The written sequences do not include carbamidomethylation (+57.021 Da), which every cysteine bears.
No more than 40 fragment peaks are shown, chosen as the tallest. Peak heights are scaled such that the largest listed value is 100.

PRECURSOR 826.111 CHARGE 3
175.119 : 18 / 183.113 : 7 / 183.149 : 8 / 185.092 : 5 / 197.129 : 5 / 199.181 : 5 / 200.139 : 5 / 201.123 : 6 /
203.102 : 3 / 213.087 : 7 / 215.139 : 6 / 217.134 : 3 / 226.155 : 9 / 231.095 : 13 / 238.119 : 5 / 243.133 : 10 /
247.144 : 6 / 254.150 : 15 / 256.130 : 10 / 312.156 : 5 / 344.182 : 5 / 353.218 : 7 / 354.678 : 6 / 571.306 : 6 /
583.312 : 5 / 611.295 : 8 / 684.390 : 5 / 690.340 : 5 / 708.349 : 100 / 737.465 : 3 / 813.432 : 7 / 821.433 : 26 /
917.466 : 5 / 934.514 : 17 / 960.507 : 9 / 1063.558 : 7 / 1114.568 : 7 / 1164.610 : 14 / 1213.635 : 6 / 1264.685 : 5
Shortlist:
  AKEELLEFPGVVTELLPSAMFR (confidence 0.99)
Modifications: none | Molecular formula: C114H182N26O33S | Share of listed intensity explained: 87% | Backbone bonds with an ion: 14 of 21 | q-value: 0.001 | Measured neutral mass: 2475.311 Da
Peak labels:
- y1, 175.119
- b2-NH3, 183.113
- internal PS, 185.092
- b2, 200.139
- internal VT, 201.123
- internal TE-CO, 203.102
- internal TE-H2O, 213.087
- internal EL-CO, 215.139
- internal TE, 231.095
- internal PSA-H2O, 238.119
- internal EL, 243.133
- internal PGV, 254.150
- internal PSA, 256.130
- b3-NH3, 312.156
- internal TEL, 344.182
- internal PGVV, 353.218
- y6++, 354.678
- b5, 571.306
- y5, 611.295
- b6, 684.390
- y6-H2O, 690.340
- y6, 708.349
- b7, 813.432
- y7, 821.433
- y8, 934.514
- b8, 960.507
- y9, 1063.558
- b10, 1114.568
- y10, 1164.610
- b11, 1213.635

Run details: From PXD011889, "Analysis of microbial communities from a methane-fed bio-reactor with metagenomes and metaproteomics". Urea lysis with sonication, reduction/alkylation, two-step trypsin digestion, high-pH reverse-phase fractionation pooled into four fractions; nanoLC (EASY-nLC 1000) C18 gradient, NSI, Q Exactive Plus data-dependent MS/MS (top 20). Sample details: organism: bioreactor microbial community (Methylocystis, Pseudoxanthomonas, Meiothermus); treatment: methane with selenate as electron acceptor. The peptides result from digestion with trypsin. Mass spectrometer: Q Exactive Plus. Fragmentation method: HCD.